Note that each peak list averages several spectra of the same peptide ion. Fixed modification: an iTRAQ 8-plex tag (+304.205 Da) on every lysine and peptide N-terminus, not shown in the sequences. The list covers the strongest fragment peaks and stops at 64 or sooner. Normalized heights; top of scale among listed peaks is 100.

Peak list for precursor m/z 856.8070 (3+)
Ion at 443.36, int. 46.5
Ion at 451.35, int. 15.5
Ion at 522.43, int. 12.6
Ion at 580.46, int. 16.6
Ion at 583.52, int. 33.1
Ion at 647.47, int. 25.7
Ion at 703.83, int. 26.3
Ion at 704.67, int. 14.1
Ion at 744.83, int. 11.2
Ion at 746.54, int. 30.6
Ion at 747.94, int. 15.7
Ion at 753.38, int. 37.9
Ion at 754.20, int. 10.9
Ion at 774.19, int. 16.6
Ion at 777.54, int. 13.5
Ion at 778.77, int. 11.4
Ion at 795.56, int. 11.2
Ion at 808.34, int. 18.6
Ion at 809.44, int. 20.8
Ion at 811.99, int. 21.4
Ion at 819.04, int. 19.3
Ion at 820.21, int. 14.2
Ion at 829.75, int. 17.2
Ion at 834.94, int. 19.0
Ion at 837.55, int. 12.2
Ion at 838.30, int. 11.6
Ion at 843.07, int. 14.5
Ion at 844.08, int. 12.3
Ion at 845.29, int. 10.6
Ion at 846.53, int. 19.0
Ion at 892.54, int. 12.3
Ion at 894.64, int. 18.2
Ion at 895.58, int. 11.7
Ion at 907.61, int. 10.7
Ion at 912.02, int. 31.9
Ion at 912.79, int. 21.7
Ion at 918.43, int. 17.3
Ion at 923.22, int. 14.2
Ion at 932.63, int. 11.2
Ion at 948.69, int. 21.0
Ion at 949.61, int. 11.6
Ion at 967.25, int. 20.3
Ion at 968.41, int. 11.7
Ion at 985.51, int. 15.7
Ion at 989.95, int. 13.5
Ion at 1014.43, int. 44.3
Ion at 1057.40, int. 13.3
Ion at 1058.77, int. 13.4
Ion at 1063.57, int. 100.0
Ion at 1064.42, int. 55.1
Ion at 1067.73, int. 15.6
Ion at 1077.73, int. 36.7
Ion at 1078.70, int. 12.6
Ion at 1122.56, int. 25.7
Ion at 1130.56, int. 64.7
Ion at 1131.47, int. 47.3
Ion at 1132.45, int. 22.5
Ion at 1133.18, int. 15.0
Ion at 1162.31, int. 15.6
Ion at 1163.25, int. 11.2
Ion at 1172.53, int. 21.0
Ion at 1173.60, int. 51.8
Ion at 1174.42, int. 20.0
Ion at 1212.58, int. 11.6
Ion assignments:
y4	443.36
y7 +FGV	746.54
y9 +AD	932.63
y10 +M	1063.57
b5++	583.52
b6++ +Q	647.47
b8++ +IV	753.38
b9++ +M	819.04
b11++ +AD	912.02
b13++ +FG	1014.43
y10 isotope	1064.42
Assignment: KEAIDQIVMADFGVPGNR
Match confidence: confident
Modifications: only the fixed ones | Elemental formula: C99[13C]14H186N30[15N]2O33S | Calculated monoisotopic mass: 2567.3991 Da | Explained intensity: 31% | From protein: Starch synthase 1, chloroplastic/amyloplastic (SS1, Q9FNF2) | Location: 105-122 | Organism: Arabidopsis thaliana | Order taken from the database: K1-D5, I7-V8, A10-D11, F12-G13, P15-R18

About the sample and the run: Organism of origin: Arabidopsis thaliana. Peptide fragmentation: CID. Fragments were measured at unit resolution, so match them within 0.5 m/z.